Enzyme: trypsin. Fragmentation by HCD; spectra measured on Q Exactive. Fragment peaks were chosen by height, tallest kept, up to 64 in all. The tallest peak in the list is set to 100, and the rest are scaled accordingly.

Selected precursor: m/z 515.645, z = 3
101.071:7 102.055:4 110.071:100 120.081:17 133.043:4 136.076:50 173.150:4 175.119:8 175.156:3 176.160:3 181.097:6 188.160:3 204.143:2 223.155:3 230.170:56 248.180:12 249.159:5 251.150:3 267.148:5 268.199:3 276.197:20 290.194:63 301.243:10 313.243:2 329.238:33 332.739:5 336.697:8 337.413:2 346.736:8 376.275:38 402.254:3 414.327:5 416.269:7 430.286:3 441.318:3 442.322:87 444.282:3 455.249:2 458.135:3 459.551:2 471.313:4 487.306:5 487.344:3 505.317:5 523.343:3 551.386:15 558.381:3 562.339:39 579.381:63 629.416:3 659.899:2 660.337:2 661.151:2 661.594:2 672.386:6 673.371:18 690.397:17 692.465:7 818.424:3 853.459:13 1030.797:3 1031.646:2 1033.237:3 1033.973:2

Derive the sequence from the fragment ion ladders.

A neutral mass of 1543.913 Da follows from the precursor at m/z 515.645 with charge 3+.

We read the y series from the C-terminus, starting from water plus a proton (19.018):
y1 376.275: +357.257 = K(+229.16)
y2 505.317: +129.042 = E
y3 562.339: +57.022 = G
y4 690.397: +128.058 = Q
y5 853.459: +163.062 = Y
From the last y ion up to MH+: 691.46 = a gap, left open

b series, read from the N-terminus, starting from a proton (1.007):
b1 329.238: +328.231 = V with the terminal +229.16
b2 442.322: +113.084 = L/I
b3 579.381: +137.059 = H
b4 692.465: +113.084 = L/I

Matched peptide: [TMT6plex]-VLHLYQGEK[TMT6plex]. Calculated mass: 1543.913 Da. These steps cannot tell L from I.

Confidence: 99%
Annotation:
110.071,Imm-H
442.322,b(2)
579.381,b(3)
290.194,b(3)++
230.170,cleaved tag
136.076,Imm-Y
562.339,y(3)
376.275,y(1)
329.238,b(1)
673.371,y(4)-NH3
690.397,y(4)
551.386,a(3)
853.459,y(5)
301.243,a(1)
346.736,b(4)++
336.697,y(4)-H2O++
692.465,b(4)
101.071,Imm-Q
672.386,y(4)-H2O
414.327,a(2)
505.317,y(2)
487.306,y(2)-H2O
102.055,Imm-E
223.155,int(LH-CO)
251.150,int(LH)